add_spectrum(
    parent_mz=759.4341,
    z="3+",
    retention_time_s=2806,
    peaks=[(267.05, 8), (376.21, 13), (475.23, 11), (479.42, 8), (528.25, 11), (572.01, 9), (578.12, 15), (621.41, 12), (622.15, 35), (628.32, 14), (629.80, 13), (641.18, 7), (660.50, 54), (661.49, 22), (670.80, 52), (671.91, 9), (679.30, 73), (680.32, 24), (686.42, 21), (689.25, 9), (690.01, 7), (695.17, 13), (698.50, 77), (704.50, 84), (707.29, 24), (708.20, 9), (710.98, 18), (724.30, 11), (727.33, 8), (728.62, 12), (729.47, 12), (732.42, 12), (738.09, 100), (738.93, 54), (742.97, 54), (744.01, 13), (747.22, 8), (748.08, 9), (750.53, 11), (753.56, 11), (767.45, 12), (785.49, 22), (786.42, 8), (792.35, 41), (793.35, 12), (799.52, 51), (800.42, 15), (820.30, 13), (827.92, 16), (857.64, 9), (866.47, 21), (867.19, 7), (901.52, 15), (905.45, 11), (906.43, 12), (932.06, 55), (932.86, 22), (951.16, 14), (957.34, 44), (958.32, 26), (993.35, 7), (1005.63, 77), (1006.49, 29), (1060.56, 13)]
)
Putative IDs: {"(+229.16)-NFSEIHPGM(+15.99)LLIGFVK(+229.16)": 0.99}
Modifications: a TMT 6/10/11-plex tag on the N-terminus, oxidation on M9 and a TMT 6/10/11-plex tag on K16 | Theoretical neutral mass: 2275.2804 Da | Error: +0.0 ppm | Explained intensity: 42% | Source protein: Protein RRP5 homolog (PDCD11, Q14690) | Location: 722-737 | Neutral mass: 2275.280 Da
Labelled peaks: 376.21 -> y1, 475.23 -> y2, 578.12 -> b3, 622.15 -> y3, 629.80 -> b9 2+, 660.50 -> y10 2+, 679.30 -> y4, 680.32 -> y4 13C, 686.42 -> b10 2+, 689.25 -> b4-H2O, 707.29 -> b4, 708.20 -> b4 13C, 742.97 -> b11 2+, 753.56 -> parent-H2O 3+, 785.49 -> y12 2+, 792.35 -> y5, 793.35 -> y5 13C, 799.52 -> b12 2+, 820.30 -> b5, 827.92 -> b13 2+, 901.52 -> b14 2+, 905.45 -> y6, 951.16 -> b15 2+, 957.34 -> b6, 958.32 -> b6 13C

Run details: Sample from Homo sapiens. Proteomes of 54 non-small cell lung cancer cell lines, classed by measured migration speed, were profiled to find genes whose expression differs between fast- and slow-migrating cells. Cell lines were multiplexed with TMT10plex together with a pooled reference, and each plex was fractionated before LC-MS. Urea lysis, in-solution tryptic digestion, SepPAK cleanup, TMT10plex labelling, trimodal mixed-mode fractionation into 32 fractions; DDA multi-notch MS3 on Orbitrap Fusion Lumos, 1 h gradient per fraction. Sample conditions: material: cultured cells (cell lysate); medium: RPMI with 10% FBS. Digestion protease: trypsin. Run on Orbitrap Fusion Lumos, fragmented with CID. Low-resolution MS/MS; allow 0.5 m/z on fragment masses.